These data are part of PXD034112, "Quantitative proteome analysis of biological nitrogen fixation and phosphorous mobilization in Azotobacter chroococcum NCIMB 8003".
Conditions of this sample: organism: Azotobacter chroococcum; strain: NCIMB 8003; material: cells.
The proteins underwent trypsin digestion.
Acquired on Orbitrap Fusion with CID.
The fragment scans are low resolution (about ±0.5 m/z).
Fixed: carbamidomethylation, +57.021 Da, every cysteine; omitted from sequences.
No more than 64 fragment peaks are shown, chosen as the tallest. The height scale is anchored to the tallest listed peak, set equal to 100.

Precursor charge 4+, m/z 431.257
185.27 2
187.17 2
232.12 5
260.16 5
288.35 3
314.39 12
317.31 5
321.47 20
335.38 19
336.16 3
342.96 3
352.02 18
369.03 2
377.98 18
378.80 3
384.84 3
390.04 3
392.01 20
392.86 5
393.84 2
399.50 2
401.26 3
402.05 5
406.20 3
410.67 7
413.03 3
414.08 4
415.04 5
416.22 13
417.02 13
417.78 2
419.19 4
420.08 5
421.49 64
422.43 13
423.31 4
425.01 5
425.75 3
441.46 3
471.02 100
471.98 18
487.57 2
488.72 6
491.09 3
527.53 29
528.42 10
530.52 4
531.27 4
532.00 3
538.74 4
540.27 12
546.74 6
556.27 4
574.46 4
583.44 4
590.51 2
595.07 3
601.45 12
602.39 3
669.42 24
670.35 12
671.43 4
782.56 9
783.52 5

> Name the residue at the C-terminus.
Residue: arginine (R).

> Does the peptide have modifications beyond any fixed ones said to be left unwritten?
Negative.

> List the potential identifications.
  CVKPALIVGDIQRPR, secure

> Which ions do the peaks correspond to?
{"a2": 232.12, "b2": 260.16, "y8³⁺": 314.39, "b6²⁺ or y5²⁺": 335.38, "y9³⁺": 352.02, "b7²⁺": 392.01, "y7²⁺": 421.49, "y8²⁺": 471.02, "y9²⁺ or b10²⁺": 527.53, "y5 or b6": 669.42, "b7": 782.56, "b7 iso1": 783.52}

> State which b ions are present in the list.
b2 and b7.

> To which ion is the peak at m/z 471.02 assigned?
The peak at m/z 471.02 comes from y8²⁺, that is, the last 8 residues (VGDIQRPR), charge 2+.